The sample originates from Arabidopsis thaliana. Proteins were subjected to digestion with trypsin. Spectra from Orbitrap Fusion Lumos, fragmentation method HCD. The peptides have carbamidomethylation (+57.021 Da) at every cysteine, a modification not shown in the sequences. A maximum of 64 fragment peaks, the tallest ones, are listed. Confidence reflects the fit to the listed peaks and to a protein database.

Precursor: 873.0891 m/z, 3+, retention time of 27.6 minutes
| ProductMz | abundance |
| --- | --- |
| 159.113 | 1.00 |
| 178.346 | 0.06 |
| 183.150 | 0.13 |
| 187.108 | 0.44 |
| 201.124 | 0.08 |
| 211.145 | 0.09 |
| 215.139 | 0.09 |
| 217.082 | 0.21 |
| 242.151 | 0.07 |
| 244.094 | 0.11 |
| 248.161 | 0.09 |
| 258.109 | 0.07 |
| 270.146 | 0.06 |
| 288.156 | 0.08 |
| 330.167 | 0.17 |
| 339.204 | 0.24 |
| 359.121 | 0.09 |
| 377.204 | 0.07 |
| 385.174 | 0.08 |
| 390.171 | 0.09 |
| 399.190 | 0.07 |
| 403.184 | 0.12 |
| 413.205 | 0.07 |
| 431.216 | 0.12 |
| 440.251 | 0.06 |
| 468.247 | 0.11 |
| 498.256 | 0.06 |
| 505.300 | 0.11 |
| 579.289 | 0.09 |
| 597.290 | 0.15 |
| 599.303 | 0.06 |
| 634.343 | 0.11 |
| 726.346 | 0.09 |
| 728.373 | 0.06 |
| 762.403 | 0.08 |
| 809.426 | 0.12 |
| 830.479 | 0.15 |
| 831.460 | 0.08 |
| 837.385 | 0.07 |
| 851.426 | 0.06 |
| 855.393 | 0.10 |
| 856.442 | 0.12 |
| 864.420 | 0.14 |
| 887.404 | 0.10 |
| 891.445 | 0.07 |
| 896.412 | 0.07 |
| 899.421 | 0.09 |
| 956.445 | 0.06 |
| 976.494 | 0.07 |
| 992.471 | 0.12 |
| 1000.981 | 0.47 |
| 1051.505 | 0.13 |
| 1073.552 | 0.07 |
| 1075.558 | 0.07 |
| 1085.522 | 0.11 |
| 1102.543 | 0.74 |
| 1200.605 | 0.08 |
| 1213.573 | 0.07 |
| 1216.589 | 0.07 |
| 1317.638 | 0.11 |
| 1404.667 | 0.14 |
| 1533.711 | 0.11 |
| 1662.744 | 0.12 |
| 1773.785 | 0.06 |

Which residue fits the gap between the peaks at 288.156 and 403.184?
The separation is 115.028, consistent with aspartate (D) at residue mass 115.027.

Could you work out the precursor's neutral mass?
Take the m/z, subtract 1.00728, multiply what remains by 3, and you get 2616.245 Da.

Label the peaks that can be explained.
159.11 → a2
183.15 → PL-CO internal
187.11 → b2
201.12 → VT internal
211.15 → PL internal
215.14 → LT internal
217.08 → TD internal
242.15 → LQ internal
244.09 → NE internal
248.16 → y2
258.11 → QE internal
270.15 → b3-H2O
288.16 → b3
330.17 → TDL internal
339.20 → PLQ internal
377.20 → y3
385.17 → b4-H2O
403.18 → b4
431.22 → TDLT internal
440.25 → TPLQ internal
468.25 → PLQE internal
498.26 → b5-H2O
505.30 → y4
597.29 → PLQEE internal
599.30 → b6-H2O
634.34 → y5
726.35 → PNEQEK internal
762.40 → y6
887.40 → y15-NH3^2
891.45 → y7
992.47 → y17-NH3^2
1000.98 → y17^2
1051.51 → y18^2
1085.52 → y9-NH3
1102.54 → y9
1317.64 → y11
1404.67 → y12
1533.71 → y13
1662.74 → y14
1773.79 → y15-NH3

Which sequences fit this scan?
{"SVTDLTPLQEESSQPNEQEKETK": 0.99}

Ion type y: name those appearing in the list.
y2, y3, y4, y5, y6, y7, y9, y11, y12, y13, y14, y17 and y18.

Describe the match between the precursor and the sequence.
+2.0 ppm, based on a calculated m/z of 873.0874.

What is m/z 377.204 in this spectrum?
Ion: y3. m/z: 377.204. Corresponds to the last 3 residues (ETK), charge 1+.

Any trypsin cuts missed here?
1, on the C-terminal side of K20.